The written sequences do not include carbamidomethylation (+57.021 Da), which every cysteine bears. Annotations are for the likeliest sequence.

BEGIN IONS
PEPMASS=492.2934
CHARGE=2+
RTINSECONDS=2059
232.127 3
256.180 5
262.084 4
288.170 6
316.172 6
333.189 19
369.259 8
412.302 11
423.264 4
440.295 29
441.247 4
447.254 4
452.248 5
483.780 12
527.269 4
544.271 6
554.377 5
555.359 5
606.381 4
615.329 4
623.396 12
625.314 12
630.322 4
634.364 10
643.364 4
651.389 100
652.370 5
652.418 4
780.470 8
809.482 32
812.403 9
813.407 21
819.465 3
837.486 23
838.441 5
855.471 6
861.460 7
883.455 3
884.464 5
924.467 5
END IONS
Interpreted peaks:
y_2	333.189
y_5	615.329
b_2	256.180
b_3	369.259
b_4	440.295
b_6	651.389
b_7	837.486
y_4-NH3	527.269
b_4-NH3	423.264
b_6-NH3	634.364
b_7-H2O	819.465
a_4	412.302
a_6	623.396
precursor-NH3²⁺	483.780
Ranked matches:
- RVLAPNWK, probability 0.99
PTMs: none
Chemical formula: C46H74N14O10
Theoretical neutral mass: 982.5712 Da
Intensity explained: 58%
Bond coverage: 5 of 7
Residues the ladder does not order: R1-V2, P5-N6

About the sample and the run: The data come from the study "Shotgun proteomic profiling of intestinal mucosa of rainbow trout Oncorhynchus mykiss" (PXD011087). The biological material was derived from Oncorhynchus mykiss. Proteolytic enzyme: trypsin. Source instrument: TripleTOF 5600.